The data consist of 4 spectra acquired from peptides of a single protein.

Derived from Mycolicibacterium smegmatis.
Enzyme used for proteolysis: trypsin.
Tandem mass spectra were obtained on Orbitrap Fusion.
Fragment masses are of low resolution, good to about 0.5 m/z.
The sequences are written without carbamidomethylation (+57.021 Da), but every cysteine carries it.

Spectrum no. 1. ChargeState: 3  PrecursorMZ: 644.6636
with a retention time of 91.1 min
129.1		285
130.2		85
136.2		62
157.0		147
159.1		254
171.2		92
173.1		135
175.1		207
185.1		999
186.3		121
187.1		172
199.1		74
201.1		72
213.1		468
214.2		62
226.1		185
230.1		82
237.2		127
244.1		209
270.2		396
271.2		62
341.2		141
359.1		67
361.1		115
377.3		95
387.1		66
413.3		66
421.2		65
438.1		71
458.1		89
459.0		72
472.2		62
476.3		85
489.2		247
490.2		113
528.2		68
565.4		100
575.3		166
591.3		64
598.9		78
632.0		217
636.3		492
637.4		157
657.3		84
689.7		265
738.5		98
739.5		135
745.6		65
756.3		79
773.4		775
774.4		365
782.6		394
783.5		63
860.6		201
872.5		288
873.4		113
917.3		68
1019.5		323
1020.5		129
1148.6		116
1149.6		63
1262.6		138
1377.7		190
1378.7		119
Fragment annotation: immonium W 159.1 | y1 175.1 | a2 185.1 | b2 213.1 | b3 270.2 | a4 341.2 | y2 361.1 | y5^2 387.1 | y3-NH3 472.2 | y3 489.2 | y9^2 632.0 | y4 636.3 | y4 isotope 637.4 | y10^2 689.7 | y5 773.4 | y5 isotope 774.4 | y12^2 782.6 | y14^2 860.6 | y6 872.5 | y6 isotope 873.4 | y15^2 917.3 | y7 1019.5 | y7 isotope 1020.5 | y8 1148.6 | y8 isotope 1149.6 | y9 1262.6 | y10 1377.7 | y10 isotope 1378.7
Rank 1: VLGVSVDNEFVHFQWR (99%)

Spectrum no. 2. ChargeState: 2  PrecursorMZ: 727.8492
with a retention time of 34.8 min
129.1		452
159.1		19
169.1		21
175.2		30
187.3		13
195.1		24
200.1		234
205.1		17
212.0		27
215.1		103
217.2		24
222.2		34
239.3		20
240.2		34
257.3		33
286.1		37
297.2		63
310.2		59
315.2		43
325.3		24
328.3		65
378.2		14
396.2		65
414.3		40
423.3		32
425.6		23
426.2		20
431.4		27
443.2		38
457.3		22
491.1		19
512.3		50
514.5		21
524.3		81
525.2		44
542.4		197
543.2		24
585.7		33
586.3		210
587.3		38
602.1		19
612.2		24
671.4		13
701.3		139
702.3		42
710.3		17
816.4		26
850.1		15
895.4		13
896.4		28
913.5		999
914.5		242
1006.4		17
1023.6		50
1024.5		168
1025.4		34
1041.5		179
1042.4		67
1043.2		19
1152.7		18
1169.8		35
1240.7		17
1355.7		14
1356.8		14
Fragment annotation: y1 175.2 | b2 215.1 | b3 286.1 | b4-H2O 396.2 | b4 414.3 | y3 423.3 | y7^2 457.3 | b5-H2O 524.3 | b5 542.4 | b5 isotope 543.2 | y4 586.3 | y4 isotope 587.3 | y5 701.3 | y5 isotope 702.3 | y6 816.4 | y7-H2O 895.4 | y7-NH3 896.4 | y7 913.5 | y7 isotope 914.5 | y8-H2O 1023.6 | y8-NH3 1024.5 | y8-NH3 isotope 1025.4 | y8 1041.5 | y8 isotope 1042.4
Rank 1: VDAKQPDDYFTR (99%)

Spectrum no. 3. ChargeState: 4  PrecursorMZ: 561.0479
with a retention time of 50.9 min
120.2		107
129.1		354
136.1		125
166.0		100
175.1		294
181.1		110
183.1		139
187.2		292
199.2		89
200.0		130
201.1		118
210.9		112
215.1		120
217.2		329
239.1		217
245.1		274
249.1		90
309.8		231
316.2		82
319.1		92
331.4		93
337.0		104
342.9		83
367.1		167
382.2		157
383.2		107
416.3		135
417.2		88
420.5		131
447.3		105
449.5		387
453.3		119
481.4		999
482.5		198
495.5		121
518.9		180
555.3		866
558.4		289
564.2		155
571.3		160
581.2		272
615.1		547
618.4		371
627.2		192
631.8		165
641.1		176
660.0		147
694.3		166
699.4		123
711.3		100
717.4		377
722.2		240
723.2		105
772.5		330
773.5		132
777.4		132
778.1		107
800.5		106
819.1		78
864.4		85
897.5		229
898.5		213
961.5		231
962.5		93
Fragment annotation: immonium F 120.2 | y1 175.1 | b2-NH3 183.1 | b2 200.0 | y5^2 309.8 | y3 416.3 | y8^2 481.4 | b9^2 518.9 | b10-H2O^2 558.4 | b5-NH3 564.2 | b5 581.2 | y5 618.4 | b11^2 641.1 | y11^2 660.0 | b6 694.3 | y6-H2O 699.4 | y6 717.4 | y7 864.4 | y8 961.5 | y8 isotope 962.5
Rank 1: AQHEDLKTLPFPM(ox)VSDLKR (99%)

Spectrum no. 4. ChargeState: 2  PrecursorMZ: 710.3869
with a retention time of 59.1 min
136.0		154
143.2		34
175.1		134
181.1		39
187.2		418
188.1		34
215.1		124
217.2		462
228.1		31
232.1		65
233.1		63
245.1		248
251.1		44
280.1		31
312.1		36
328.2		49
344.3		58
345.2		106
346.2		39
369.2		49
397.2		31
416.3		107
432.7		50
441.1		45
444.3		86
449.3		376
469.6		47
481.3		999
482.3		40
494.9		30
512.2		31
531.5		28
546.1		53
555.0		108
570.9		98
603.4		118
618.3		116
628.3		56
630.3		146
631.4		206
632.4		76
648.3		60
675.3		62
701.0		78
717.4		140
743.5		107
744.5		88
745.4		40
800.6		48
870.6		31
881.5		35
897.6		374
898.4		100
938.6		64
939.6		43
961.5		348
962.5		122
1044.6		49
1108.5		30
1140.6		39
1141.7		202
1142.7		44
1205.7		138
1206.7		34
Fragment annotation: y1 175.1 | a2 187.2 | b2 215.1 | b3 312.1 | y3 416.3 | y8^2 481.3 | y4 531.5 | y9^2 555.0 | y10^2 603.4 | y5 618.3 | y6 717.4 | y8 961.5 | y8 isotope 962.5 | y9 1108.5 | y10 1205.7 | y10 isotope 1206.7
Rank 1: TLPFPM(ox)VSDLKR (99%)

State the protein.
Alkyl hydroperoxide reductase C (MSMEG_4891, A0R1V9).

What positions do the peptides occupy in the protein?
VDAKQPDDYFTR (26-37), VLGVSVDNEFVHFQWR (82-97), AQHEDLKTLPFPMVSDLKR (98-116), TLPFPMVSDLKR (105-116).

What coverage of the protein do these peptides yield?
Residue count: 47 covered of 195 total (24%).